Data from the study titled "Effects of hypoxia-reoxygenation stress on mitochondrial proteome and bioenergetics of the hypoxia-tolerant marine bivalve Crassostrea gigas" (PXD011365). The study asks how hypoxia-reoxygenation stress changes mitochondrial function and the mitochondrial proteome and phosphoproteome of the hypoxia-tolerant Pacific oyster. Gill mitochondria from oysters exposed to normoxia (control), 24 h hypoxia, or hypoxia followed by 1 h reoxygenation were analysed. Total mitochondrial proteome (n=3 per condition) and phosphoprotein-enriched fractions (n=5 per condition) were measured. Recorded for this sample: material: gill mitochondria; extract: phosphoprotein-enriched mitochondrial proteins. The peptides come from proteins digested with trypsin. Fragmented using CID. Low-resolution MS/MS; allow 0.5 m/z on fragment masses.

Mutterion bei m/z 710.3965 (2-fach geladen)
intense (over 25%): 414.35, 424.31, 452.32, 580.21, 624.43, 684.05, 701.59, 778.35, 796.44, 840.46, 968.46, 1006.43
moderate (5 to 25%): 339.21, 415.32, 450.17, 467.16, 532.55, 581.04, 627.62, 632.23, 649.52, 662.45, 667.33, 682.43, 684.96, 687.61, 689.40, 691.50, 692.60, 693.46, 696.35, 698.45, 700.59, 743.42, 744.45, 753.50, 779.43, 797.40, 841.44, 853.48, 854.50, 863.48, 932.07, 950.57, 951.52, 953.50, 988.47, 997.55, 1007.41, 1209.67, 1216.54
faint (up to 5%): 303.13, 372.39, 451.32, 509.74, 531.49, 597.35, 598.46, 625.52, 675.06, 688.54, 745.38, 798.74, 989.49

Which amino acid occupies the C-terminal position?
Lysine [K].

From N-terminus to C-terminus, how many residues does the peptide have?
Residue count: 13.

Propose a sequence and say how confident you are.
(pyro)-QLNIQSEPIPLGK
Probability: 0.99
Alternative assignments: -

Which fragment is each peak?
m/z 339.21: b(3)
m/z 414.35: y(4)
m/z 415.32: y(4) M+1
m/z 424.31: a(4)
m/z 452.32: b(4)
m/z 532.55: y(10)-H2O++
m/z 580.21: b(5)
m/z 581.04: b(5) M+1
m/z 598.46: y(11)++
m/z 624.43: y(6)
m/z 625.52: y(6) M+1
m/z 667.33: b(6)
m/z 701.59: precursor-H2O++
m/z 753.50: y(7)
m/z 778.35: b(7)-H2O
m/z 796.44: b(7)
m/z 797.40: b(7) M+1
m/z 840.46: y(8)
m/z 841.44: y(8) M+1
m/z 950.57: y(9)-H2O
m/z 951.52: y(9)-NH3
m/z 968.46: y(9)
m/z 988.47: b(9)-H2O
m/z 1006.43: b(9)
m/z 1007.41: b(9) M+1
m/z 1216.54: b(11)

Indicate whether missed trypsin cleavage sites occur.
It has none.

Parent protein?
Protein disulfide-isomerase (CGI_10019057, K1QCC9), residues 201 to 213; number of other genes with the same peptide: 4.

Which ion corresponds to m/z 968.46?
m/z 968.46 is due to y(9), that is, the last 9 residues (QSEPIPLGK), charge 1+.